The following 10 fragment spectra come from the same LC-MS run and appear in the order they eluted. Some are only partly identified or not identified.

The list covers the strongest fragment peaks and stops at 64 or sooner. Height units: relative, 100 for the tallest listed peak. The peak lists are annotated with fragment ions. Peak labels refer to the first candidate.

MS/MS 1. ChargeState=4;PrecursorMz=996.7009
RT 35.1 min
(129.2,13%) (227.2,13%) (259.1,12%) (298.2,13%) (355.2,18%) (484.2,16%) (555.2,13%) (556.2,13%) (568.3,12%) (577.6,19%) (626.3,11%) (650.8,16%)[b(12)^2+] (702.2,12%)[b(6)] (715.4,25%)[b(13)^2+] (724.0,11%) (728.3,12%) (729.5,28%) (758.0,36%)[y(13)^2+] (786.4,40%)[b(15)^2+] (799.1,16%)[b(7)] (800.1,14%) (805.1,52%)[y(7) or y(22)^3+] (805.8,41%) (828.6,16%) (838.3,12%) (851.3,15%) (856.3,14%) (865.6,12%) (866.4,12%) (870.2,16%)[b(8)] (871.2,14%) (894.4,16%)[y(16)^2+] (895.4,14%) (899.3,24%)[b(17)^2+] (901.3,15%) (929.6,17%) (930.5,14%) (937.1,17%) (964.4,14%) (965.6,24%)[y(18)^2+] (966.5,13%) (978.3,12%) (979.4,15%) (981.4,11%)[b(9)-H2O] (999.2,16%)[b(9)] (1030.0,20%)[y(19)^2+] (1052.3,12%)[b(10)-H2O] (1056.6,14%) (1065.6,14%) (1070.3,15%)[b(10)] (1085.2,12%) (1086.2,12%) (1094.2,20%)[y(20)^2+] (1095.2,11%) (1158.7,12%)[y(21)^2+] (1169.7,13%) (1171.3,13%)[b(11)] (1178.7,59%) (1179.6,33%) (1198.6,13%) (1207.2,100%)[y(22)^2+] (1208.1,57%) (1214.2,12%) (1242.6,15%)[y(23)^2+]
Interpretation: EGEEEKPAEATEEAAPEQEAASGEPPKEEEGAKE[Carbamidomethyl]ESK [0.25]; else EGEEEKPAEATEEAAPEQEAASGEPPKEEEGAKEE[Carbamidomethyl]SK [0.25]
Localization is not certain.

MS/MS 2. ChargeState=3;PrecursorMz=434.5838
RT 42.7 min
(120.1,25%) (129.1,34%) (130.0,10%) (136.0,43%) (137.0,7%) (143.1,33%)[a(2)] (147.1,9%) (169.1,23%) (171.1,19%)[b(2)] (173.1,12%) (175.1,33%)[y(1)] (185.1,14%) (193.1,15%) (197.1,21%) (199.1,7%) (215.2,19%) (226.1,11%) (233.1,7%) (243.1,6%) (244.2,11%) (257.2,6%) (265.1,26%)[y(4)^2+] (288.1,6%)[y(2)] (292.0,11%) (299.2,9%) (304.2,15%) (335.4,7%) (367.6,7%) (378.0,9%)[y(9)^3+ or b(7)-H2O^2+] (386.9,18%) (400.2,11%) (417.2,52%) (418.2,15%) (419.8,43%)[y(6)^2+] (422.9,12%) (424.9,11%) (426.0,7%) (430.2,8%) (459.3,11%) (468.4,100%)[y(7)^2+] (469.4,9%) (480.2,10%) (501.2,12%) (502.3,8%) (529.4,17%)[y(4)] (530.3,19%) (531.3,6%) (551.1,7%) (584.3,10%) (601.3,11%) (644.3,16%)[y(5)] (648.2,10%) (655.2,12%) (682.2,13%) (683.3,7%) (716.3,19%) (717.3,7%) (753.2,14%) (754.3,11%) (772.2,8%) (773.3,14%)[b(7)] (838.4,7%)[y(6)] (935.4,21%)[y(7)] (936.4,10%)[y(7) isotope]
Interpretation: VAPVPH[Carbamidomethyl]DLQLR [0.60]; else VAPVPHD[Carbamidomethyl]LQLR [0.10]
Localization is not certain.

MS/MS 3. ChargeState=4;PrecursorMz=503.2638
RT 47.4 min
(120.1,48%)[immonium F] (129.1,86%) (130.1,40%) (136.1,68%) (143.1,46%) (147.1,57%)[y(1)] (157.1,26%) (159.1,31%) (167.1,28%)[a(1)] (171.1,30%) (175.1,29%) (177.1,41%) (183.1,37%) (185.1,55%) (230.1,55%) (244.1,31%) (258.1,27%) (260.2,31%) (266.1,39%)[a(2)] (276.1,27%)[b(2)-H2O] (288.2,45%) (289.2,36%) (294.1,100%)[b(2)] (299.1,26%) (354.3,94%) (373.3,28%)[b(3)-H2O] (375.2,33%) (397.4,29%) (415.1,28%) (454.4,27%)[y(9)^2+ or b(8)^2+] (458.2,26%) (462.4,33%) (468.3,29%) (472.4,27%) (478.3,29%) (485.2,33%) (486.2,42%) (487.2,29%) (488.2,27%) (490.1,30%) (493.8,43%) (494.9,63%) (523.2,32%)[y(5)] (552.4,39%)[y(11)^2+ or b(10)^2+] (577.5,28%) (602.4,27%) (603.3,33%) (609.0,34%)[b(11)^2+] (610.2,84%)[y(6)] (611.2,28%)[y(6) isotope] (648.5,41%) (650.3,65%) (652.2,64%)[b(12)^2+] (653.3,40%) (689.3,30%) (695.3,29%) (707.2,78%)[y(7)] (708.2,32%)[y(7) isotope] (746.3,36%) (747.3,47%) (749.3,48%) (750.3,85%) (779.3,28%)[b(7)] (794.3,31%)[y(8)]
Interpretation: [Carbamidomethyl]-HVPGSPFKVPISPSSDSSK [0.55]; else H[Carbamidomethyl]VPGSPFKVPISPSSDSSK [0.15]
Localization is not certain.

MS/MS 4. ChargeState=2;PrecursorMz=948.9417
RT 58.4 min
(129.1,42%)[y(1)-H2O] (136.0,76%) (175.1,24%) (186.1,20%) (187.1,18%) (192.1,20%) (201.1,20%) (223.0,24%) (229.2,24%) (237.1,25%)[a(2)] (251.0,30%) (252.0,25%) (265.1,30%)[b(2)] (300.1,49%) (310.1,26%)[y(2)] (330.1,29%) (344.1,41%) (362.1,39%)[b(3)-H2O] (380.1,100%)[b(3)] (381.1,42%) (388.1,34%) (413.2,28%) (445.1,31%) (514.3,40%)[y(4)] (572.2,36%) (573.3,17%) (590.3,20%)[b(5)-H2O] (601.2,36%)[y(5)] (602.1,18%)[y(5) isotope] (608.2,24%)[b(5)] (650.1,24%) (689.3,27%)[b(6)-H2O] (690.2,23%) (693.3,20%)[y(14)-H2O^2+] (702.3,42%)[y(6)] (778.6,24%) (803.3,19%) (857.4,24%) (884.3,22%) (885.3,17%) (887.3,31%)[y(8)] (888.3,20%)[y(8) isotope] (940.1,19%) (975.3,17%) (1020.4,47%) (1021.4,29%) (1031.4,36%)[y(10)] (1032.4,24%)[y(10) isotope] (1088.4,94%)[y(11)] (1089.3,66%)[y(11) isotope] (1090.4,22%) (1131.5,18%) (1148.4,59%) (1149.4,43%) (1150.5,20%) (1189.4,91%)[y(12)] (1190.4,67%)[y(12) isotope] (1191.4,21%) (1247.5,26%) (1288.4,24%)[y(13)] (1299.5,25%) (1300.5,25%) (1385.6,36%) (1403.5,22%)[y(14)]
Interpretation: YTDLDVTGGSGQTSGFYK picked at isotope +1 [0.99]
Bond coverage: 12 of 17 | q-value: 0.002

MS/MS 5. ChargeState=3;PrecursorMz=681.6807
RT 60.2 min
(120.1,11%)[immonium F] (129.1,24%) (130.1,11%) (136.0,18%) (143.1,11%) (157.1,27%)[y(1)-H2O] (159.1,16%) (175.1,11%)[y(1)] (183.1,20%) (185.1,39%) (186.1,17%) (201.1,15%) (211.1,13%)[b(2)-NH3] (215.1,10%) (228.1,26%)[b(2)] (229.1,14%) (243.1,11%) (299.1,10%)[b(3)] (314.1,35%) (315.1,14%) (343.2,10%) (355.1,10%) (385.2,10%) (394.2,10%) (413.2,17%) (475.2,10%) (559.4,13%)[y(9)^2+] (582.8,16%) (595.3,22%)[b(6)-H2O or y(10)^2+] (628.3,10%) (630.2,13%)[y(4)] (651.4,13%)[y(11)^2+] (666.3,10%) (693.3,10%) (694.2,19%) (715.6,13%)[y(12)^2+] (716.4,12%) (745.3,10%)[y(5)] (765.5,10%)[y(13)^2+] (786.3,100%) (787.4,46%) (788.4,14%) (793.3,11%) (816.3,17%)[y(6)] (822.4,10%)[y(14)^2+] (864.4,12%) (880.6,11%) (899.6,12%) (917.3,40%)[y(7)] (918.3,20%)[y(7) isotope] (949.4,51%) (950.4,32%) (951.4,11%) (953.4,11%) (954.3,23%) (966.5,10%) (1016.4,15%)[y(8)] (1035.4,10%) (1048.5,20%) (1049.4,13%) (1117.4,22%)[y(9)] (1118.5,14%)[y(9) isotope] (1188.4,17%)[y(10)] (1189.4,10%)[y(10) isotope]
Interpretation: LNATNVELATVTADNH[Carbamidomethyl]FR [0.70]

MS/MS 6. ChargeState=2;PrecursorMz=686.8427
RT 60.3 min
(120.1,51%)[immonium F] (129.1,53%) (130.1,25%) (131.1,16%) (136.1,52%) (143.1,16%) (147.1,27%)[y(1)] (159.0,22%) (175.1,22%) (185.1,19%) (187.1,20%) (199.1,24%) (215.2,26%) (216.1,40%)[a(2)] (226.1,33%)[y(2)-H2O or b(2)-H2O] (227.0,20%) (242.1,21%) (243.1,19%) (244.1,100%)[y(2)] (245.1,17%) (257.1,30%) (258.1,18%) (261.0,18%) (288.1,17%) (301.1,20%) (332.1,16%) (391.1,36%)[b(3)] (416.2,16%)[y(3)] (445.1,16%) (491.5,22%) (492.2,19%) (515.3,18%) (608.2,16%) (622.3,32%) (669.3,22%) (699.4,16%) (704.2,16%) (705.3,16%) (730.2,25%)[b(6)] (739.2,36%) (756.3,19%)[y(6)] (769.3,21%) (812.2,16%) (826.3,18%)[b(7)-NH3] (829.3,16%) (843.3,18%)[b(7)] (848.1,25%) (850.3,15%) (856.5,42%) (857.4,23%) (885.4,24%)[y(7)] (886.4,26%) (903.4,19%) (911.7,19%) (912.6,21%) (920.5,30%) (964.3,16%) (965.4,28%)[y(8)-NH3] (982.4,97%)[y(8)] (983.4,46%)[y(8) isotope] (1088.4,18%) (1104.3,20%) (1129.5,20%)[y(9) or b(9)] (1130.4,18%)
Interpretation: NEFPELLND[Carbamidomethyl]PK [0.60]

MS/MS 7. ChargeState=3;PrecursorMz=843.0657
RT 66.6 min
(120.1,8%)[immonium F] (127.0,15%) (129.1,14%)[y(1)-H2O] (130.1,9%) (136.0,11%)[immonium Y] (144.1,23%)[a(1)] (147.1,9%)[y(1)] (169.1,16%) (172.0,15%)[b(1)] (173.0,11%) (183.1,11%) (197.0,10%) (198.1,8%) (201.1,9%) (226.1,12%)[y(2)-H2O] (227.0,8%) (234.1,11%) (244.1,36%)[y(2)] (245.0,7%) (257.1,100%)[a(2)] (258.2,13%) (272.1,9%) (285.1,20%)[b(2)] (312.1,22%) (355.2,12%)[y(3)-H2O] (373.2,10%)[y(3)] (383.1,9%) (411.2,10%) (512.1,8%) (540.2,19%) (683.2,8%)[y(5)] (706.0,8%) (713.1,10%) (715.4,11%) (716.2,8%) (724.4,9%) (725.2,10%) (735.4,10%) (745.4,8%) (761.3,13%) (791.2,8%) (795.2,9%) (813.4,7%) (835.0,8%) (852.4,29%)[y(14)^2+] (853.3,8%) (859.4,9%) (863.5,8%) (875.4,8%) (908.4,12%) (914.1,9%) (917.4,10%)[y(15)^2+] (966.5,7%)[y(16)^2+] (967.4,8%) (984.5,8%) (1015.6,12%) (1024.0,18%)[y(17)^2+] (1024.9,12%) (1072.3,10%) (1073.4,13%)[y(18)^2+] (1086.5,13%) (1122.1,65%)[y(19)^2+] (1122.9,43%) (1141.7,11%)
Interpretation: [Carbamidomethyl]-NIPVDVEPQKDGTYAC[Carbamidomethyl]FYEPK [0.90]
Bond coverage: 11 of 20 | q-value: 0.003

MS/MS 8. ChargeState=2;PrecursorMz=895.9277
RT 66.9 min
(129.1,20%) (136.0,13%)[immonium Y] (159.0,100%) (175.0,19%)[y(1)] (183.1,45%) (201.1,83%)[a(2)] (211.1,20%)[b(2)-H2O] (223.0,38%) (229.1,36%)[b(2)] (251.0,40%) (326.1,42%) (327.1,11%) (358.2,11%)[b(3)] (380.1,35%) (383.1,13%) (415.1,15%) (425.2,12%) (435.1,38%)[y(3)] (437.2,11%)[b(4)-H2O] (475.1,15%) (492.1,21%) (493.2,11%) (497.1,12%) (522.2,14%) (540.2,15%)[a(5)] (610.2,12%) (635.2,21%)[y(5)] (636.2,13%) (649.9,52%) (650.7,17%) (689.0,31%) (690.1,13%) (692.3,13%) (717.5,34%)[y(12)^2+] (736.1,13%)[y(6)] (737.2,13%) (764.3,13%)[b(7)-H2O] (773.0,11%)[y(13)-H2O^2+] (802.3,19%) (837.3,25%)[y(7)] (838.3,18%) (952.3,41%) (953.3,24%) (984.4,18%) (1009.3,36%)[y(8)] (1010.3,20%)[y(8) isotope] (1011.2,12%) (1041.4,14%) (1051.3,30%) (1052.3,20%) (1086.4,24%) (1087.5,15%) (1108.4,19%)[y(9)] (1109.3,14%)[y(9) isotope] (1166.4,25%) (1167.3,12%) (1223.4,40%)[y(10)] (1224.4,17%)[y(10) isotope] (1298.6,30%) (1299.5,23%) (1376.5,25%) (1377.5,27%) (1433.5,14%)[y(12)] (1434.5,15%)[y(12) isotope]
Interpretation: DLEPLDVD[Carbamidomethyl]TTAEPYR [0.45]; else DLEPLD[Carbamidomethyl]VDTTAEPYR [0.25]
Localization is not certain.

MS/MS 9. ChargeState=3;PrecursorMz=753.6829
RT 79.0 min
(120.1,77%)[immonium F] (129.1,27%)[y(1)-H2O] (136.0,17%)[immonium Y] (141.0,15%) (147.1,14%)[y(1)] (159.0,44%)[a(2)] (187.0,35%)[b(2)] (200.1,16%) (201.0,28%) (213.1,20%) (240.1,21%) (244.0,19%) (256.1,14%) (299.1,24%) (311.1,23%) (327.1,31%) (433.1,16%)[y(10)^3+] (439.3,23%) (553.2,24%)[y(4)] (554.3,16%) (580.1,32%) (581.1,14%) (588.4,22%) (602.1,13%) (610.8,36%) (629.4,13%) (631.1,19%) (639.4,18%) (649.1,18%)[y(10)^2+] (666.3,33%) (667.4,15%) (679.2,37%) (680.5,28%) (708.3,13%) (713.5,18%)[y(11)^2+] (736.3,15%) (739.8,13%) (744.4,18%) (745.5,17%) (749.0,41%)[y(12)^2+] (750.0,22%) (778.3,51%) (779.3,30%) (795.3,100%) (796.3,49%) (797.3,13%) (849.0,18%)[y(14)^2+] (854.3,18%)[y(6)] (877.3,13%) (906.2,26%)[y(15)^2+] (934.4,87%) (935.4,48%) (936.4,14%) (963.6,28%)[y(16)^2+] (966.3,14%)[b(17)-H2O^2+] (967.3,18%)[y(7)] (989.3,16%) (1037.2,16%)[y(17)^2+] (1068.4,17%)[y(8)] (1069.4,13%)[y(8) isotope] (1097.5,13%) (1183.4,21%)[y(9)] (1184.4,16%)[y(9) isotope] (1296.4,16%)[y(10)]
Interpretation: DAFDNSIAELDTLDE[Carbamidomethyl]DKYK [0.45]; else DAFDNSIAELDTLD[Carbamidomethyl]EDKYK [0.15]; else DAFDNSIAELDTLDED[Carbamidomethyl]KYK [0.10]
Localization is not certain.

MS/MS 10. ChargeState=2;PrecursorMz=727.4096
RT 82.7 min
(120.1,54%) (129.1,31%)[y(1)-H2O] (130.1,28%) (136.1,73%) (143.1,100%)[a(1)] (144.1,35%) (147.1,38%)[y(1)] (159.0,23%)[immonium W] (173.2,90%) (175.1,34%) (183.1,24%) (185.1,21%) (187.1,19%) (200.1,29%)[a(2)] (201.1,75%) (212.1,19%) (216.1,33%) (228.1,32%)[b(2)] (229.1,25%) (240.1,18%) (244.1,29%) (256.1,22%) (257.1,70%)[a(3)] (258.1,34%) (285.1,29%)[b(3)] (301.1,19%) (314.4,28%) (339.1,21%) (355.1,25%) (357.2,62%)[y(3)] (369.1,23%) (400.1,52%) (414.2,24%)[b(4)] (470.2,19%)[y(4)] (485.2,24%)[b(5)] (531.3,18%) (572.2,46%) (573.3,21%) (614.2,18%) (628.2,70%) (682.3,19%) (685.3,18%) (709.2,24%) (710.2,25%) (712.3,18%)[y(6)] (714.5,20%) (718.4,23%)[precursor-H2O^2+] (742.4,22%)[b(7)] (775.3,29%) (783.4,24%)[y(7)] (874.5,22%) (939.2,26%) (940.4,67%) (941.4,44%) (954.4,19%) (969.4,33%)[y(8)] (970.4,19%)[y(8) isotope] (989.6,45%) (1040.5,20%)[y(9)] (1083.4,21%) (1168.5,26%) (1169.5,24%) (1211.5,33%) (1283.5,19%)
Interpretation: [Carbamidomethyl]-LGGEAWALEIPLK [0.85]
Bond coverage: 9 of 12 | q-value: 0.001

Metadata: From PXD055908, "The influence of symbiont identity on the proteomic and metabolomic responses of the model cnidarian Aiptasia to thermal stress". Material from Exaiptasia diaphana was analysed. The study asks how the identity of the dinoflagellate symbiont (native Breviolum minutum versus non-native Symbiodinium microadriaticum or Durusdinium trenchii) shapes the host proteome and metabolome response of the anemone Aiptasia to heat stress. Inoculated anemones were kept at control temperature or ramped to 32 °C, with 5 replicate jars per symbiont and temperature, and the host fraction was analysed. Sample conditions: material: host tissue fraction (symbionts removed). Proteins were subjected to digestion with trypsin. MS/MS on Orbitrap Fusion Lumos, fragmentation by HCD. Fragment m/z values are accurate only to about 0.5.